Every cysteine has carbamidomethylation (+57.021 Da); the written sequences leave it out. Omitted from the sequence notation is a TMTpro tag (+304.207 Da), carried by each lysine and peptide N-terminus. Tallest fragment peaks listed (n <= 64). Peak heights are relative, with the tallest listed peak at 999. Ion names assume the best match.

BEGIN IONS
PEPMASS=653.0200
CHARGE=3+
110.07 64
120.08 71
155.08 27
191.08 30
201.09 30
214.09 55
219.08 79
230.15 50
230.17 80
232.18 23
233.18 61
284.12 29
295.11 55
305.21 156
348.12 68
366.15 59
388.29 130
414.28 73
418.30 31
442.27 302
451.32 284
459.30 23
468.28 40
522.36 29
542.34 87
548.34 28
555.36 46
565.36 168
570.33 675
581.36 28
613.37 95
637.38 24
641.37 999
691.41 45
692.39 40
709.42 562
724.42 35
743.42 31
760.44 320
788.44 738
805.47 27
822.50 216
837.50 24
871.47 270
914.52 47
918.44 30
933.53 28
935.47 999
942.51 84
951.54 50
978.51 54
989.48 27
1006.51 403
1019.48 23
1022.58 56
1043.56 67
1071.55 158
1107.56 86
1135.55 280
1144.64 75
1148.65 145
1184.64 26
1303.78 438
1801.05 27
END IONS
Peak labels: 935.47 b5, 641.37 b3, 788.44 b4, 570.33 b2, 709.42 y4, 1006.51 b6, 760.44 a4, 442.27 b1, 451.32 y1, 1135.55 b7, 871.47 b5-CH4SO, 822.50 y5, 565.36 y2, 1071.55 b7-CH4SO, 305.21 whole tag, 613.37 a3, 542.34 a2, 1107.56 a7, 942.51 b6-CH4SO, 219.08 int(M[+15.9949]A), 414.28 a1, 120.08 F immonium, 348.12 int(M[+15.9949]AE), 110.07 H immonium, 366.15 int(AFM[+15.9949]), 1022.58 y7, 295.11 int(FM[+15.9949]), 978.51 a6, 951.54 y6, 691.41 y4-H2O, 692.39 y4-NH3, 918.44 b5-NH3, 191.08 int(M[+15.9949]A-CO), 201.09 int(AE), 548.34 y2-NH3, 933.53 y6-H2O, 805.47 y5-NH3, 989.48 b6-NH3, 1184.64 b8-CH4SO
Top hit: HQAFM[+15.9949]AELGSNK
Chance of being right: 99%
Monoisotopic mass: 1956.0384 Da | Precursor mass error: -0.1 ppm | Intensity explained: 83% | Backbone bonds with an ion: 10 of 11 | Protein match: Spectrin beta chain (LOC103066834, A0A9F2N7W4) | Location: 1316-1327

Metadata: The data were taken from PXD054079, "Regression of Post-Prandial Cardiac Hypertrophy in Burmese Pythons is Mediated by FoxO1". Material from Python bivittatus was analysed. The sample was digested using trypsin. The peptides were measured on Q Exactive HF-X. Fragment m/z values are singly charged equivalents where a charge could be assigned, and as recorded otherwise.